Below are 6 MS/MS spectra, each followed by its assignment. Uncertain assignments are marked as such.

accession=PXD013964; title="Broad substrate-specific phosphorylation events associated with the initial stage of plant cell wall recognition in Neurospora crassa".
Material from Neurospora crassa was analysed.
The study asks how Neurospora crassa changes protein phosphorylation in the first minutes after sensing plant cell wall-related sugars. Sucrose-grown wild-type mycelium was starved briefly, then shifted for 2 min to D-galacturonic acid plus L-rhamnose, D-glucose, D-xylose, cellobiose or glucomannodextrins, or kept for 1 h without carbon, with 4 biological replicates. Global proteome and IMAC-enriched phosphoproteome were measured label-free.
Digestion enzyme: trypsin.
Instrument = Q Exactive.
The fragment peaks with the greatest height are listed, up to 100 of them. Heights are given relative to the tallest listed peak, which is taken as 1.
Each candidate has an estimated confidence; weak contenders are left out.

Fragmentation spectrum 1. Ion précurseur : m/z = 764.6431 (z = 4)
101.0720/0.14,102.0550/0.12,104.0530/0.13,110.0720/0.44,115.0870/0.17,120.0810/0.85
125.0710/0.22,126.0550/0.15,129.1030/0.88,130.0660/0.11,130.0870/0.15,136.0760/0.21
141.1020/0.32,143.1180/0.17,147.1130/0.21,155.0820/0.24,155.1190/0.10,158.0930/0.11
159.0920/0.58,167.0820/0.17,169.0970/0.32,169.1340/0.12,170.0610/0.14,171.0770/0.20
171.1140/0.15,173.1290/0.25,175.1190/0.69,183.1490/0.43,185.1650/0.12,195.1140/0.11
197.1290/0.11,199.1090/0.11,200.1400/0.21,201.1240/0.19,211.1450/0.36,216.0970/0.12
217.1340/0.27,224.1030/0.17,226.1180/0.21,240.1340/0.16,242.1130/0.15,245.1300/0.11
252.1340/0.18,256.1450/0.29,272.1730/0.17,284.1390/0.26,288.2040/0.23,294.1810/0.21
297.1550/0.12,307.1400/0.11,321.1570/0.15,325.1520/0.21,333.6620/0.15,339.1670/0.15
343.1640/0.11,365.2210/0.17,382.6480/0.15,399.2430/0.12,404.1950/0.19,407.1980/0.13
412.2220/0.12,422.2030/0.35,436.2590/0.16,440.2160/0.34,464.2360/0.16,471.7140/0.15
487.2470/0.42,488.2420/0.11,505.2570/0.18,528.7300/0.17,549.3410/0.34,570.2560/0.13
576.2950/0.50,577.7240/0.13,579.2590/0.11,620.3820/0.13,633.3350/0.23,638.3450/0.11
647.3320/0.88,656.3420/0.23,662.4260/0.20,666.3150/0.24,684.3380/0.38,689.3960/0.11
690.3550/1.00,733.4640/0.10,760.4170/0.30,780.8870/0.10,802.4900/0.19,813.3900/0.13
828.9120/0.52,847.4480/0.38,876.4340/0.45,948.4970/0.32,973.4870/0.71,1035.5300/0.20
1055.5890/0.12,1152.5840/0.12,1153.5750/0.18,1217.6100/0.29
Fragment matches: imm. F = 120.0810; y1-NH3 = 158.0930; imm. W = 159.0920; y1 = 175.1190; a2 = 183.1490; b2 = 211.1450; internal PGS-H2O = 224.1030; internal PGS = 242.1130; internal PPG = 252.1340; y2 = 288.2040; internal PPV = 294.1810; internal PPGS = 339.1670; internal PGST = 343.1640; internal PPVA = 365.2210; internal PPVAA = 436.2590; internal PPGST = 440.2160; y9(2+) = 487.2470; b6 = 549.3410; y6 = 633.3350; b7 = 662.4260; y7 = 690.3550; b8 = 733.4640; b9-H3PO4 = 802.4900; y16(2+) = 828.9120; y8 = 876.4340; y9 = 973.4870; b12-H2O = 1153.5750; y11 = 1217.6100
Proposed peptide: LPPVAALAS[Phospho]PSSILPPGSTPFPWGGSNSLR as its M+2 isotope
Probability: 0.75
Alternative assignments: LPPVAALASPSS[Phospho]ILPPGSTPFPWGGSNSLR as its M+2 isotope - 0.10; LPPVAALASPS[Phospho]SILPPGSTPFPWGGSNSLR as its M+2 isotope - 0.05

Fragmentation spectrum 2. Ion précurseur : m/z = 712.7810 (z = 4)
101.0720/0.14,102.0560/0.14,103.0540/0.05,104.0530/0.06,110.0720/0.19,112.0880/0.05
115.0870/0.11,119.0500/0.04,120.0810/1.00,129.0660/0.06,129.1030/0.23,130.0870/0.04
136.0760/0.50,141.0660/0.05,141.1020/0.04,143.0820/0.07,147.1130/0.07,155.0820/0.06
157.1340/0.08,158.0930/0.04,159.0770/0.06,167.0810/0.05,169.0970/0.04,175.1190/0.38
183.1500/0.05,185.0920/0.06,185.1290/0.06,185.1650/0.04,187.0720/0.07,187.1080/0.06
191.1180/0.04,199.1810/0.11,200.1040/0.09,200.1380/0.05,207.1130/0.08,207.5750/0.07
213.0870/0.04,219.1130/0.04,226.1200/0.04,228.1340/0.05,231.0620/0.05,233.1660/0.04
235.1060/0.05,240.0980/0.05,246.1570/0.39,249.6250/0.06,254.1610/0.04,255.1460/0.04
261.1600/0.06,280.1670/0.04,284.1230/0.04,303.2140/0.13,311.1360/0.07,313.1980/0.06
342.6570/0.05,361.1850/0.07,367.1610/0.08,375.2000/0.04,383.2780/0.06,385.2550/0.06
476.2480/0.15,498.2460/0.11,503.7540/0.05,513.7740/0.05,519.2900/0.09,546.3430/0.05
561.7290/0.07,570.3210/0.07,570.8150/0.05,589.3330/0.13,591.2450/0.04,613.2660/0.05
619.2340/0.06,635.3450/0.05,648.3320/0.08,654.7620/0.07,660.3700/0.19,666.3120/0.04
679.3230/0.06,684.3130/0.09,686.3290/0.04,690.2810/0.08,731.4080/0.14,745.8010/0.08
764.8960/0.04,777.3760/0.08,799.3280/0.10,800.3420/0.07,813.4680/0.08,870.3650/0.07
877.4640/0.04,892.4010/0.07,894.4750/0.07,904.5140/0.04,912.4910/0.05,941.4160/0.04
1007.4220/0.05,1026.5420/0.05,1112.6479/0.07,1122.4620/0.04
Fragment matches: imm. M = 104.0530; imm. H = 110.0720; imm. R-NH3 = 112.0880; imm. F = 120.0810; y1-NH3 = 158.0930; y1 = 175.1190; y2 = 246.1570; y4(2+) = 249.6250; y6(2+) = 342.6570; y3 = 361.1850; y11(3+) = 367.1610; y4 = 498.2460; y5 = 613.2660; y6 = 684.3130; y7 = 799.3280; y8 = 870.3650; y9 = 941.4160
Proposed peptide: S[Phospho]SSFHRPRS[Phospho]PSMDDSAAADADHDAR as its M+2 isotope
Probability: 0.20
Alternative assignments: SS[Phospho]SFHRPRS[Phospho]PSMDDSAAADADHDAR as its M+2 isotope - 0.10; SSSFHRPRS[Phospho]PS[Phospho]MDDSAAADADHDAR as its M+2 isotope - 0.10; SSS[Phospho]FHRPRS[Phospho]PSMDDSAAADADHDAR as its M+2 isotope - 0.10

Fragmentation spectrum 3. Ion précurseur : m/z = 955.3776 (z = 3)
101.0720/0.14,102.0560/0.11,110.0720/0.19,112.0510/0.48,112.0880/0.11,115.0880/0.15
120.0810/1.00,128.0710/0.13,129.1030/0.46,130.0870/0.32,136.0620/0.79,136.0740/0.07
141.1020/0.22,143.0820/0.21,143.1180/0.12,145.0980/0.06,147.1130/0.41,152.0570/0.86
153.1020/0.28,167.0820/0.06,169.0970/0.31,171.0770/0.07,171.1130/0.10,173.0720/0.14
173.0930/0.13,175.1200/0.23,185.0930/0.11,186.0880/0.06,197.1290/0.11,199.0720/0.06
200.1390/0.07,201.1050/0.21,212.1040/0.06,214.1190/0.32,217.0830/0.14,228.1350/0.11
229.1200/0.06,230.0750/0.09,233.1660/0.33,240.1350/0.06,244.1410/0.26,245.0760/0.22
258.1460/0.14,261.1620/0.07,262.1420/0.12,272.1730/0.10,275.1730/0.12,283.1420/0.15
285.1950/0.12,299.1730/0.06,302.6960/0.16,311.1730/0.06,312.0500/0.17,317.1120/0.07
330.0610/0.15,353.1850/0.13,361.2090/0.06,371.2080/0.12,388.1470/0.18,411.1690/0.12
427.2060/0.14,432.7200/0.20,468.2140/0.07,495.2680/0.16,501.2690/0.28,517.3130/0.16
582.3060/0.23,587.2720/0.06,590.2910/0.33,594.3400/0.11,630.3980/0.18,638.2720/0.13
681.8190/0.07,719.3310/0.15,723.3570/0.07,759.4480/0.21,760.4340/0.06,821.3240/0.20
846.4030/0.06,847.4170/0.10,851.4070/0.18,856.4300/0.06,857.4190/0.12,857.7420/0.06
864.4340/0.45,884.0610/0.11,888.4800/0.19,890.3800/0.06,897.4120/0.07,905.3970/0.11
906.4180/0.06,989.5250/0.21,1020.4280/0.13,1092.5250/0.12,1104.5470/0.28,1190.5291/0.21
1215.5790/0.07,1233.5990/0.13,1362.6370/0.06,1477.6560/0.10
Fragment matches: imm. E = 102.0560; imm. R-NH3 = 112.0880; y1-H2O = 129.1030; y1-NH3 = 130.0870; y1 = 147.1130; b2 = 244.1410; y2 = 262.1420; y3 = 361.2090; b7-H3PO4(2+) = 411.1690; b4-H3PO4 = 427.2060; y8(2+) = 495.2680; y4 = 517.3130; y5 = 630.3980; b5 = 638.2720; y11(2+) = 681.8190; y6 = 759.4480; b7-H3PO4 = 821.3240; y14(2+) = 846.4030; y7 = 888.4800; y8 = 989.5250; y9 = 1104.5470; y10-H2O = 1215.5790; y10 = 1233.5990; y11 = 1362.6370; y12 = 1477.6560
Proposed peptide: RSS[Phospho]NLS[Phospho]NS[Phospho]STLDEEDTEELRVDK
Probability: 0.40
Alternative assignments: RSS[Phospho]NLS[Phospho]NSS[Phospho]TLDEEDTEELRVDK - 0.30; RS[Phospho]SNLS[Phospho]NS[Phospho]STLDEEDTEELRVDK - 0.10; RS[Phospho]SNLS[Phospho]NSS[Phospho]TLDEEDTEELRVDK - 0.10

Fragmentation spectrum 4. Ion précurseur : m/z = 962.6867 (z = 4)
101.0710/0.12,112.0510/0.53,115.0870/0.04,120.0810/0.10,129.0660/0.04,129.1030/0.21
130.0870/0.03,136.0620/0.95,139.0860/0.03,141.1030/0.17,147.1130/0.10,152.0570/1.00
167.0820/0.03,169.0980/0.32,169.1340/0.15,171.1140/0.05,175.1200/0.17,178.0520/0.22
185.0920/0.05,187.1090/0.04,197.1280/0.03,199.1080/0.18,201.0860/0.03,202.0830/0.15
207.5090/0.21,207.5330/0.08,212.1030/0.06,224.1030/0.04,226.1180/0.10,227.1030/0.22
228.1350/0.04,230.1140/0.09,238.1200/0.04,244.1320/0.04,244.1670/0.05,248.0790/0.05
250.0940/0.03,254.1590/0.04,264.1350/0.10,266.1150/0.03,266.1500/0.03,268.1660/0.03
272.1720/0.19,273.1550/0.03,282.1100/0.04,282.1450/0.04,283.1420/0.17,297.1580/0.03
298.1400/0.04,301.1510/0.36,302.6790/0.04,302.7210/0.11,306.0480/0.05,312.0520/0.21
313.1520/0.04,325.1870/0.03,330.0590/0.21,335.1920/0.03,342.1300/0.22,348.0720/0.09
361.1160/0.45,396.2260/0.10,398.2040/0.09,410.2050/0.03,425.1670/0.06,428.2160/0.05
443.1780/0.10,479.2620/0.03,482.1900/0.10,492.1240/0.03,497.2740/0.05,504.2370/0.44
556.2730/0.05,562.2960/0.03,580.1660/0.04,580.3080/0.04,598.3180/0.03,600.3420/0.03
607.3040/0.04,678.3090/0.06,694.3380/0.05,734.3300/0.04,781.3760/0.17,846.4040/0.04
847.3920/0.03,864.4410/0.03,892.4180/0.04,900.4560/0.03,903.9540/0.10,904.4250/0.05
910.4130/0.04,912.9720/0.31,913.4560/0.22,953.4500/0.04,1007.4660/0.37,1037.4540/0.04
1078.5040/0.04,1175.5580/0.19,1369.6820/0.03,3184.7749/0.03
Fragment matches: imm. Q = 101.0710; y1-H2O = 129.1030; y1-NH3 = 130.0870; y1 = 147.1130; b2 = 202.0830; internal PAP = 266.1500; internal PAV = 268.1660; a3 = 273.1550; b3-H2O = 283.1420; internal QPA = 297.1580; internal EAP = 298.1400; b3 = 301.1510; y3 = 335.1920; internal PED = 342.1300; internal QPAV = 396.2260; b4 = 398.2040; internal PTTQ = 428.2160; internal PEDT = 443.1780; b5-H2O = 479.2620; b5 = 497.2740; y10(2+) = 504.2370; internal PTTQQ = 556.2730; y6 = 607.3040; y7 = 694.3380; y8 = 781.3760; y9 = 910.4130; y10 = 1007.4660; y11 = 1078.5040; y12 = 1175.5580
Proposed peptide: NSVPVPSDEAPTTQQPAVQTT[Phospho]PEDTPAPESSGNTSTK as its M+2 isotope
Probability: 0.25
Alternative assignments: NSVPVPSDEAPTTQQPAVQTTPEDT[Phospho]PAPESSGNTSTK as its M+2 isotope - 0.20; NSVPVPS[Phospho]DEAPTTQQPAVQTTPEDTPAPESSGNTSTK as its M+2 isotope - 0.15; NSVPVPSDEAPTTQQPAVQT[Phospho]TPEDTPAPESSGNTSTK as its M+2 isotope - 0.10

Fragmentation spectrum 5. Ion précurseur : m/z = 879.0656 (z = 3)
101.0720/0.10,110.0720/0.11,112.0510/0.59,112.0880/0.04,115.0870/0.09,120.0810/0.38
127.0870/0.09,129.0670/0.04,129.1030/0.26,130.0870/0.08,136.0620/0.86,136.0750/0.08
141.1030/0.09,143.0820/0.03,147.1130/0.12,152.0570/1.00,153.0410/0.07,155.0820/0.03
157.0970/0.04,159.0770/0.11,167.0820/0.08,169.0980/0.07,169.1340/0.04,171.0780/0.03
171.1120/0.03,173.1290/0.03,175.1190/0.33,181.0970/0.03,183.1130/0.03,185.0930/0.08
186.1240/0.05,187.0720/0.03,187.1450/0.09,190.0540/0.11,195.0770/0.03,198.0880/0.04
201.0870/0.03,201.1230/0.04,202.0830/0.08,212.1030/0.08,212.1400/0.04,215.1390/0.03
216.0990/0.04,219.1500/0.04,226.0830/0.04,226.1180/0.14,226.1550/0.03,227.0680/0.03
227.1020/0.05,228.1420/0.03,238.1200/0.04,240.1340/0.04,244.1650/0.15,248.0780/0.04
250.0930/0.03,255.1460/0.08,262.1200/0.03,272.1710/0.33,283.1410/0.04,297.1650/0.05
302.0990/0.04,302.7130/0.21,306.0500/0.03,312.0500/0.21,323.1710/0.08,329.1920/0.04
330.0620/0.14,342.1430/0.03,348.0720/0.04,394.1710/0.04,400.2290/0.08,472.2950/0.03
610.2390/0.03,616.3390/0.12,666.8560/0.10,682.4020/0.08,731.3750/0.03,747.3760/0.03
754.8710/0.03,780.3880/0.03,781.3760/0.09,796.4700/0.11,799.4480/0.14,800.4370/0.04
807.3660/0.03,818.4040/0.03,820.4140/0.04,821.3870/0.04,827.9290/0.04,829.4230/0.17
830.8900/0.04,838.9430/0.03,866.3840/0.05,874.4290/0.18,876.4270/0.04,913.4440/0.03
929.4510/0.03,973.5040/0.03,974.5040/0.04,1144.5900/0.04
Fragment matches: imm. R-NH3 = 112.0880; imm. F = 120.0810; y1 = 175.1190; b2 = 228.1420; y2-NH3 = 255.1460; y2 = 272.1710; b3-H2O = 297.1650; y4 = 472.2950; y6 = 616.3390; y9 = 874.4290; b10 = 876.4270; b11-H2O = 929.4510; y10 = 973.5040; y10 iso1 = 974.5040; y12 = 1144.5900
Proposed peptide: RASGGTTGSTAGGFNS[Phospho]GNVGSNGSSLPR as its M+2 isotope
Probability: 0.35
Alternative assignments: RAS[Phospho]GGTTGSTAGGFNSGNVGSNGSSLPR as its M+2 isotope - 0.20; RASGGT[Phospho]TGSTAGGFNSGNVGSNGSSLPR as its M+2 isotope - 0.10; RASGGTTGS[Phospho]TAGGFNSGNVGSNGSSLPR as its M+2 isotope - 0.05

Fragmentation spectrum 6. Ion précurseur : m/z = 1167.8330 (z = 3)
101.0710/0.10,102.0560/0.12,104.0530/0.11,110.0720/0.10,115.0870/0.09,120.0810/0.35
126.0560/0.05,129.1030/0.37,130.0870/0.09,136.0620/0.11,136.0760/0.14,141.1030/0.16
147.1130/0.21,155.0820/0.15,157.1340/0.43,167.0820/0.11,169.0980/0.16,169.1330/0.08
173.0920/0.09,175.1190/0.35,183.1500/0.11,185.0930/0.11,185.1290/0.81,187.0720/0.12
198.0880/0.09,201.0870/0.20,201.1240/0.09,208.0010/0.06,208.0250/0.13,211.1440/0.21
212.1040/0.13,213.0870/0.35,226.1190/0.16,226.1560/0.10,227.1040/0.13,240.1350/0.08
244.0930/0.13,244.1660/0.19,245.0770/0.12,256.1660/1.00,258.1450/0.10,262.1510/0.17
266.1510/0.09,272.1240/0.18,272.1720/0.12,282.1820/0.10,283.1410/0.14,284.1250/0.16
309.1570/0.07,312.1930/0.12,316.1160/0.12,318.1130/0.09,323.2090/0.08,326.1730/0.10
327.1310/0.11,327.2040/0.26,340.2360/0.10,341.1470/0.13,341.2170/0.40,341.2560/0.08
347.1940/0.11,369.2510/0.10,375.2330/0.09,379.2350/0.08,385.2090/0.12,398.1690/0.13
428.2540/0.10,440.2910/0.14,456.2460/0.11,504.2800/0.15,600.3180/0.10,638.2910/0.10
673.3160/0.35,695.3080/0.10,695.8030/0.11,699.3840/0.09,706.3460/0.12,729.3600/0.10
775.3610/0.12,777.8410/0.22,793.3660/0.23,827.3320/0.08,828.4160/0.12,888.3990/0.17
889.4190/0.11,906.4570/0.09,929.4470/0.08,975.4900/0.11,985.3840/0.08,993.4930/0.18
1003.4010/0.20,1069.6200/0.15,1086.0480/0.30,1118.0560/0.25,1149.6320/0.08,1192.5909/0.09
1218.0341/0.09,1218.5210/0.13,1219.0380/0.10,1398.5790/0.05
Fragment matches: imm. Q = 101.0710; imm. E = 102.0560; imm. M = 104.0530; y1 = 175.1190; y2 = 262.1510; y3 = 375.2330; y4 = 504.2800; y6 = 706.3460; y14-H2O(2+) = 729.3600; y7-H2O = 775.3610; y7 = 793.3660; y8-NH3 = 889.4190; y8 = 906.4570; y18(2+) = 929.4470; y9-H2O = 975.4900; b9-H3PO4 = 985.3840; y9 = 993.4930; y11 = 1192.5909
Proposed peptide: RDEEGS[Phospho]VDDIMADEPDLGPADAQSLSSDEISR as its M+2 isotope
Probability: 0.85
Alternative assignments: none found